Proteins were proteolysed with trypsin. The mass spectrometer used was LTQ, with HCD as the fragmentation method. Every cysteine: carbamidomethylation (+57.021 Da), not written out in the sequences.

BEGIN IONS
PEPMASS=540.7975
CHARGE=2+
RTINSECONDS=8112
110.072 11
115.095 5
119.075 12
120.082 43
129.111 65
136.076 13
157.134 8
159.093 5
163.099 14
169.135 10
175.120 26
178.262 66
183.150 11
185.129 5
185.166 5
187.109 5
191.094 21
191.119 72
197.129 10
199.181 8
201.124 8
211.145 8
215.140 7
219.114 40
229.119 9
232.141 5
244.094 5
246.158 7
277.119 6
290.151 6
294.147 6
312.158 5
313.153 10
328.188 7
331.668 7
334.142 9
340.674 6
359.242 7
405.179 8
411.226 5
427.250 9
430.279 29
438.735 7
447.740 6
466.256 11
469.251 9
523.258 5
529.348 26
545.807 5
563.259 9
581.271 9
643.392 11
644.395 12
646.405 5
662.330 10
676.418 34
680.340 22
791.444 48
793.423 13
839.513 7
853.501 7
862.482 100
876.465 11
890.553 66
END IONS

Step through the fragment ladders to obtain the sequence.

Precursor neutral mass is 1079.580 Da (m/z 540.7975, charge state 2+).

y series, C-terminal residue first, counted from water plus a proton (19.018):
y1 175.120: +156.102 = R
y2 246.158: +71.038 = A
y3 359.242: +113.084 = L/I
y4 430.279: +71.037 = A
y5 529.348: +99.069 = V
y6 676.418: +147.070 = F
y7 791.444: +115.026 = D
y8 862.482: +71.038 = A
MH+ exceeds the last y ion by 218.11, corresponding to a mass that would fit A + F

With a proton (1.007) as the starting point, the b ladder from the N-terminus reads:
b2 219.114: +218.107 = a mass that would fit A + F
b3 290.151: +71.037 = A
b4 405.179: +115.028 = D

So far the sequence reads (218.107 Da)ADFVALAR, with masses in place of the unread parts. Any L could be I.

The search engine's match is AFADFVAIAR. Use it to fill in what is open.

218.107: AF, 218.106 by calculation
The whole peptide comes to 1079.576 Da, against 1079.580 measured.

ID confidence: 0.99
Ion assignments:
* 175.120 = y1
* 246.158 = y2
* 359.242 = y3
* 430.279 = y4
* 529.348 = y5
* 676.418 = y6
* 791.444 = y7
* 862.482 = y8
* 219.114 = b2
* 290.151 = b3
* 405.179 = b4
* 191.119 = a2
* 157.134 = int AI-CO
* 185.129 = int AI
* 334.142 = int FAD
* 120.082 = imm(F)